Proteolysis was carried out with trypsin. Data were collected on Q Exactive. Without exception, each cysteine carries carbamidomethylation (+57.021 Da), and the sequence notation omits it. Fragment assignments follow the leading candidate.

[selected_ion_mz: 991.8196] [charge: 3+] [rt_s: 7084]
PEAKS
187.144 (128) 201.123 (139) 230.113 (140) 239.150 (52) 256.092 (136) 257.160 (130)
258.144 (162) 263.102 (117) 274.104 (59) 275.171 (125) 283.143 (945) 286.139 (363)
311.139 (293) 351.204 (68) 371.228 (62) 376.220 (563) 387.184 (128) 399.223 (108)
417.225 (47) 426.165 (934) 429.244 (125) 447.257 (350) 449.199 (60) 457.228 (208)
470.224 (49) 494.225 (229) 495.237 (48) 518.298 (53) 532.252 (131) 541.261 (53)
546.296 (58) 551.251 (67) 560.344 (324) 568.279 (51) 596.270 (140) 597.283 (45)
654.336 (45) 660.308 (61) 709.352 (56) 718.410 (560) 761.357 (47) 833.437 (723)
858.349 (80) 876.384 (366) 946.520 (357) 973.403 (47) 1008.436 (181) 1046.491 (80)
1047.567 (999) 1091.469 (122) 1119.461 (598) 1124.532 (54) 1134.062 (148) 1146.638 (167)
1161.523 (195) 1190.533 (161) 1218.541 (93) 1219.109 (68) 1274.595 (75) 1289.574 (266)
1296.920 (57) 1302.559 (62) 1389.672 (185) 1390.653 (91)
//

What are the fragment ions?
1047.567 y10, 283.143 a2, 426.165 b3, 833.437 y8, 376.220 y3, 718.410 y7, 286.139 internal DLG, 946.520 y9, 447.257 y4, 560.344 y5, 311.139 b2, 1146.638 y11, 258.144 y2-NH3, 596.270 b5, 230.113 internal QT, 201.123 internal VT, 256.092 internal DSA-H2O, 532.252 internal PYRD, 257.160 y2-H2O, 275.171 y2, 429.244 y4-H2O, 263.102 internal FD, 399.223 internal DLGL, 660.308 internal PYRDQ, 274.104 internal DSA, 709.352 b6, 1124.532 y20-NH3(2+), 568.279 a5, 417.225 y8(2+), 761.357 internal PYRDQT

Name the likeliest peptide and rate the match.
#1 YFDLGLPYRDQTDDQVTIDSALATQK (confidence 99%)